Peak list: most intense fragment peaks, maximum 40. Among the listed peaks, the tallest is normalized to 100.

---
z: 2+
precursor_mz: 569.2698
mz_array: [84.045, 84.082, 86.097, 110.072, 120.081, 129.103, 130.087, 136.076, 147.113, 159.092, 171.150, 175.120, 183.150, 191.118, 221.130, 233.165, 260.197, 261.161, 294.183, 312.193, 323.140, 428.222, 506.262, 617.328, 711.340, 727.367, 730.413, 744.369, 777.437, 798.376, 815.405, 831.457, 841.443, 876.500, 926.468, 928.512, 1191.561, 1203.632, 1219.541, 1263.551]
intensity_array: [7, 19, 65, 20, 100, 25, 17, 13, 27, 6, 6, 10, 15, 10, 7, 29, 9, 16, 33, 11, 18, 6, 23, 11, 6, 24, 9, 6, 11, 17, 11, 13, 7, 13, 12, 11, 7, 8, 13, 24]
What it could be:
1. (fo)-FFATHPDFK	85%
Molecular formula: C56H72N12O14; Error: -3.6 ppm; Explained intensity: 45%; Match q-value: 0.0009; Organism: Sordaria macrospora; Precursor neutral mass: 1136.525 Da; Residues whose order the peaks leave open: F1-F2, T4-H5, P6-D7
Assigned peaks: 84.082 imm(K-NH3); 110.072 imm(H); 120.081 imm(F); 129.103 y(1)-H2O+; 130.087 y(1)-NH3+; 147.113 y(1)+; 294.183 y(2)+; 323.140 b(2)+; 506.262 y(4)+; 744.369 y(6)+; 798.376 y(7)-NH3+; 815.405 y(7)+

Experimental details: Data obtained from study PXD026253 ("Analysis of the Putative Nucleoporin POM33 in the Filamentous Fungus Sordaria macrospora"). The sample originates from Sordaria macrospora. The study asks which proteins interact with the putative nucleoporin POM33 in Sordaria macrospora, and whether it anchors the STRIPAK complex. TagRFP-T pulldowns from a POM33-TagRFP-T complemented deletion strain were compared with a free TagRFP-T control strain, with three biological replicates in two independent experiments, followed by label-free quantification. Experimental condition: material: mycelium; medium: biomalt maize medium (BMM), liquid; time: 3 days growth; extract: anti-TagRFP-T pulldown, in-gel tryptic digest. Peptides were produced with trypsin as the protease. Acquisition instrument: Q Exactive HF. The peak lists were processed by MaxQuant, which moves fragments of known charge to their 1+ m/z.